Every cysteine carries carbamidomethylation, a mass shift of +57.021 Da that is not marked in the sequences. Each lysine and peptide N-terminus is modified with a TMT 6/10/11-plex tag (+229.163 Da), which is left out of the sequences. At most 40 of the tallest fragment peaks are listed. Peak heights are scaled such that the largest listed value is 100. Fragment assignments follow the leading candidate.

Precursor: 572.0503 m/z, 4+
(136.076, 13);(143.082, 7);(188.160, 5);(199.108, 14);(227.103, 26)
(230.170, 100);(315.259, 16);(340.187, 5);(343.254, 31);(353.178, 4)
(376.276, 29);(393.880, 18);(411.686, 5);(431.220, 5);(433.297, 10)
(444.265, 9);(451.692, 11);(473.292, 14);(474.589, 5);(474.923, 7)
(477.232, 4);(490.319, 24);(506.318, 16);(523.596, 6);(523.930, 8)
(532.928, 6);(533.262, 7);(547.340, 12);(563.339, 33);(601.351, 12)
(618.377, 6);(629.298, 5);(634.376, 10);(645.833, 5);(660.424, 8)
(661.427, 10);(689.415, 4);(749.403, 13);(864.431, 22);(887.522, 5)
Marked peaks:
| m/z | ion |
|---|---|
| 230.170 | cleaved tag |
| 563.339 | b3 |
| 343.254 | b1 |
| 376.276 | y1 |
| 490.319 | y2 |
| 864.431 | b6 |
| 315.259 | a1 |
| 506.318 | b2 |
| 473.292 | y2-NH3 |
| 136.076 | Imm-Y |
| 749.403 | b5 |
| 601.351 | y3-NH3 |
| 634.376 | b4 |
| 618.377 | y3 |
| 645.833 | y9-H2O++ |
| 477.232 | y6++ |
| 689.415 | y4 |
Call: IYGADDIELLPEAQNK + a calcium ion in place of two protons (+37.947 Da) (site open) (confidence 0.90)
Measured neutral mass: 2284.172 Da

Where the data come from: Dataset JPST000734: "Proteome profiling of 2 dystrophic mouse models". Organism: Mus musculus. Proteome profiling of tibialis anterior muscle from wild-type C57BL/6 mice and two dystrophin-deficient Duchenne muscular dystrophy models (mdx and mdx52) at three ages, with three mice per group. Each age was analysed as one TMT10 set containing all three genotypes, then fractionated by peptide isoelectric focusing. Sample conditions: strain: C57BL/6 background; material: tibialis anterior muscle; health: mixed: healthy and Duchenne muscular dystrophy models; time: 80 weeks of age; multiplexed genotypes: wild type, mdx, mdx52 (3 mice each); fraction: IEF fraction 13. Protease: trypsin. Fragmentation: HCD; instrument: Q Exactive.